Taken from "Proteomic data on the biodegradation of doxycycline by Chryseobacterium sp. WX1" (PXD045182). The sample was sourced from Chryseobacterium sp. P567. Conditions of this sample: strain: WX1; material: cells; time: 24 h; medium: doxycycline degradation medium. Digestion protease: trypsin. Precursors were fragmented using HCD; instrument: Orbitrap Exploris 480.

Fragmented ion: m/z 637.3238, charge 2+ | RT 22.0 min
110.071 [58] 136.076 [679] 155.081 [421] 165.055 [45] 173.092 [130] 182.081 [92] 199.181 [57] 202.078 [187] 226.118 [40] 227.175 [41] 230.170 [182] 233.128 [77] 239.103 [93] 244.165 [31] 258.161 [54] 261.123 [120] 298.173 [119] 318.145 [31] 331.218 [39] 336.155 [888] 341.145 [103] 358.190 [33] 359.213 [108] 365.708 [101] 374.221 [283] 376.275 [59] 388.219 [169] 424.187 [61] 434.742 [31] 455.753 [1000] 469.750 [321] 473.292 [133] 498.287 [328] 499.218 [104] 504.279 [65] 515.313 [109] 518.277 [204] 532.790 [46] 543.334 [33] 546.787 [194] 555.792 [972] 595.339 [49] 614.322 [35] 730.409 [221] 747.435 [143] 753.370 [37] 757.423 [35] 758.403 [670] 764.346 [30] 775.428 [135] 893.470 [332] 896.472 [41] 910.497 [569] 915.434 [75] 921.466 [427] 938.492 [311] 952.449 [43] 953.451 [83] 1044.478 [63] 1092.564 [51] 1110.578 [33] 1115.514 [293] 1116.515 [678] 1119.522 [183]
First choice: [TMT6plex]-ERPYYPGY
P(correct): 0.99
Mods: a TMT 6/10/11-plex tag on the N-terminus
Precursor mass error: -0.9 ppm
Bond coverage: 6 of 7
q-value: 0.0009
Peak labels:
136.08 imm Y
155.08 internal PG
182.08 y1+
230.17 cleaved tag
233.13 internal PY-CO
239.10 y2+
261.12 internal PY
318.15 y3-H2O+
331.22 a1+
336.16 y3+
359.21 b1+
388.22 b4++
424.19 internal PYY
469.75 b5++
498.29 b2-NH3+
499.22 y4+
515.31 b2+
518.28 b6++
546.79 b7++
595.34 b3-NH3+
747.44 a4+
757.42 b4-H2O+
758.40 b4-NH3+
775.43 b4+
910.50 a5+
915.43 y7+
921.47 b5-NH3+
938.49 b5+
1092.56 b7+